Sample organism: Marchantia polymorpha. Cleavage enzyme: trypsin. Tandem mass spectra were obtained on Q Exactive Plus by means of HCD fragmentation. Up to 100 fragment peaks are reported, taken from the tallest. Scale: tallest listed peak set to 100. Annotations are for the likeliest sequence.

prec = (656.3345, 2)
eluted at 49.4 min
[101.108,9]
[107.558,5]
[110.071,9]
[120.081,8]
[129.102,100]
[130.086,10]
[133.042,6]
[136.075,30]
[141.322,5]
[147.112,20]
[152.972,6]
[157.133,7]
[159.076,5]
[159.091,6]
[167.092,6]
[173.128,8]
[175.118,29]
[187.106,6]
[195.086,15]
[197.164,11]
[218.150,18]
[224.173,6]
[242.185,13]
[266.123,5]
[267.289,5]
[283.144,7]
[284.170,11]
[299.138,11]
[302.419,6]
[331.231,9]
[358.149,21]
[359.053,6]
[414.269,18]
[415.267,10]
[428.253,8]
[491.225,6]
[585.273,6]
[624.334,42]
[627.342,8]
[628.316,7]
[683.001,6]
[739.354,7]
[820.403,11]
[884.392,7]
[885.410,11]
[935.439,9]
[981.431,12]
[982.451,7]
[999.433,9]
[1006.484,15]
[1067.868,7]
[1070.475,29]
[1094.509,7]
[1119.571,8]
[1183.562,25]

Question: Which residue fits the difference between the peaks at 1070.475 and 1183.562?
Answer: The observed gap, 113.087, agrees with the residue mass of leucine or isoleucine (L/I), 113.084.

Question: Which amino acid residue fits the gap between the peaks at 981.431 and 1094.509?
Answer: With a residue mass of 113.084, leucine or isoleucine (L/I) matches the gap of 113.078.

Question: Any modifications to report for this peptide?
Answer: Yes. On the peptide: deamidation on N4 and oxidation on M7.

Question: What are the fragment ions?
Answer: 147.112 = y_1 +K, 218.150 = y_2 +A, 331.231 = y_3 +I, 999.433 = y_9, 1070.475 = y_10 +A, 1183.562 = y_11 +L, 242.185 = b_2 +KL, 428.253 = b_4 +AN[Deamidated], 981.431 = b_9, 491.225 = b_9^2, 1094.509 = b_10 +I, 129.102 = y_1-H2O, 130.086 = y_1-NH3, 935.439 = y_9-CH4SO, 1006.484 = y_10-CH4SO, 1119.571 = y_11-CH4SO, 224.173 = b_2-H2O, 101.108 = a_1, 624.334 = p-CH4SO^2, 120.081 = imm. F

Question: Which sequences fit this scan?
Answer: KLAN[Deamidated]GSM[Oxidation]FDIAK, probability 90%